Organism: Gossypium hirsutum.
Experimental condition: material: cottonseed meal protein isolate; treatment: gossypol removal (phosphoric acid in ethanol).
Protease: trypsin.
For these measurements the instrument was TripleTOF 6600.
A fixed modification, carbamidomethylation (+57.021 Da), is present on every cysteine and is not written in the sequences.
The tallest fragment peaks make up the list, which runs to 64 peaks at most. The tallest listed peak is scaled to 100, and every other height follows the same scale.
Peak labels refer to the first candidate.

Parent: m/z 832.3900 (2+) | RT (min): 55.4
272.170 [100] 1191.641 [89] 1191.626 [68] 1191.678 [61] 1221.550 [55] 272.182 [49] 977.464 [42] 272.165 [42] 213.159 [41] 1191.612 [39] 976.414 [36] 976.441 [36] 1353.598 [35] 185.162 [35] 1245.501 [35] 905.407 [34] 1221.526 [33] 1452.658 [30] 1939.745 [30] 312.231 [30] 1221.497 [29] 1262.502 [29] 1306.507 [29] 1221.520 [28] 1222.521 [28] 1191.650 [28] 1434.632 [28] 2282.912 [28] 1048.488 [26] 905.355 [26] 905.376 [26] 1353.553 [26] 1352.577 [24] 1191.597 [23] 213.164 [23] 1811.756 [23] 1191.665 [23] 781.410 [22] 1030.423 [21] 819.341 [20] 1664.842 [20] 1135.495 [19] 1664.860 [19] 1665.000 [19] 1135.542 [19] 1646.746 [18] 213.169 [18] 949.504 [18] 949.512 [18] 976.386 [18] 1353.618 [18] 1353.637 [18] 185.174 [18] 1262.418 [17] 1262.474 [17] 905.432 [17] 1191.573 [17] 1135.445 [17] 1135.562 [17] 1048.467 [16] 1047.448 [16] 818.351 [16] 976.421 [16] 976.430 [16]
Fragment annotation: 272.170 [y2]; 818.351 [y6]; 905.407 [y7]; 976.430 [y8]; 1047.448 [y9]; 1221.526 [y11]; 1352.577 [y12]; 213.159 [b2]; 312.231 [b3]; 1030.423 [y9-NH3]; 1434.632 [y13-NH3]; 185.162 [a2]; 1222.521 [y11 isotope]
Match: IVVMSSAASWMNDPR
Match probability: 0.90
Modified residues: none
Theoretical neutral mass: 1662.7858 Da
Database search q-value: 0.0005
Order taken from the database: I1-V2, W10-D13, P14-R15